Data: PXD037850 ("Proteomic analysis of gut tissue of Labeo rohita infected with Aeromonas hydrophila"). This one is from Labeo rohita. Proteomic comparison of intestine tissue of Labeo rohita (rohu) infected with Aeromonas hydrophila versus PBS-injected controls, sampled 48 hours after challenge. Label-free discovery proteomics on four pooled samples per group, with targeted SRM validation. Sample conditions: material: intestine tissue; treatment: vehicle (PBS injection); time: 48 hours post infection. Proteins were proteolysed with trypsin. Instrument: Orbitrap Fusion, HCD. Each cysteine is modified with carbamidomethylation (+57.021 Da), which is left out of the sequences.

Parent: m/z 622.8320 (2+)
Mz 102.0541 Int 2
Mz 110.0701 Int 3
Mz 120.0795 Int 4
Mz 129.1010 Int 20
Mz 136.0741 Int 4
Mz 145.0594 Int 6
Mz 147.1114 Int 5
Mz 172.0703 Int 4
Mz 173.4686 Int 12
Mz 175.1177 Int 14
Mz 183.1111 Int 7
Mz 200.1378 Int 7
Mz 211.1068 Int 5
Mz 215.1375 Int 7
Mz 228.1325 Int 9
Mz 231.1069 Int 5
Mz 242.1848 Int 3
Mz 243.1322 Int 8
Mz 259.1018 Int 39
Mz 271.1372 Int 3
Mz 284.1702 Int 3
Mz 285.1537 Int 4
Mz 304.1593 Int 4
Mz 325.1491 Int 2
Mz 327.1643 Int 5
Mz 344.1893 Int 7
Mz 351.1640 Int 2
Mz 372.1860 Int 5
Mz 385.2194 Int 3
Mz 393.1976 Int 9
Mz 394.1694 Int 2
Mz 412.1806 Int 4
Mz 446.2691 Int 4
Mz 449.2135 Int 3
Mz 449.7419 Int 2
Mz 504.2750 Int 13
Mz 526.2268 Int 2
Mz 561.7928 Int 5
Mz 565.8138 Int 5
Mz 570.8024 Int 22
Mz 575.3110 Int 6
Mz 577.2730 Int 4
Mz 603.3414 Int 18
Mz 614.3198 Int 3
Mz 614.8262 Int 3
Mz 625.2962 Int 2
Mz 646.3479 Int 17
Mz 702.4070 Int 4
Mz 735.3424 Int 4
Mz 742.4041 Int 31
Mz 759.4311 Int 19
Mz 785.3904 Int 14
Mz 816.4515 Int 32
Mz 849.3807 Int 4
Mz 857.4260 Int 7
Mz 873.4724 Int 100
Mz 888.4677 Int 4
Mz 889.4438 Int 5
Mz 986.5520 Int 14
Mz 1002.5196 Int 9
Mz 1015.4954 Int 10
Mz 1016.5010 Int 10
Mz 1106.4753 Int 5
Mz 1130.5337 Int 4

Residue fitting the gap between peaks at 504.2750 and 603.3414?
The peaks are 99.0664 apart, matching valine (V) with residue mass 99.0684.

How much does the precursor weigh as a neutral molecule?
Subtract 1.00728 from the m/z and multiply the result by 2: 1243.649 Da.

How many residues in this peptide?
13 residues.

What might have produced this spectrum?
SGNLGGGVVSIER (0.99)

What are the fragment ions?
102.05: Imm-E
145.06: b2
172.07: int(GN)
175.12: y1
200.14: int(NL-CO)
215.14: int(IE-CO)
228.13: int(NL)
231.11: a3
243.13: int(IE)
259.10: b3
271.14: int(GGGV)
285.15: int(GNL)
304.16: y2
344.19: a4
372.19: b4
412.18: b5-NH3
504.28: y4
526.23: b7-NH3
570.80: y12-NH3²⁺
603.34: y5
614.32: precursor-NH3²⁺
614.83: precursor-NH3²⁺+i
702.41: y6
742.40: y7-NH3
759.43: y7
816.45: y8
873.47: y9
986.55: y10
Further peaks fit a co-eluting peptide: RYEQTGNQELAEALSR, 3+, precursor 622.31. Ions: y4 446.27, b3 449.21, y5 575.31, b4 577.27, y6 646.35, b7 849.38, y8 888.47, b9 1106.48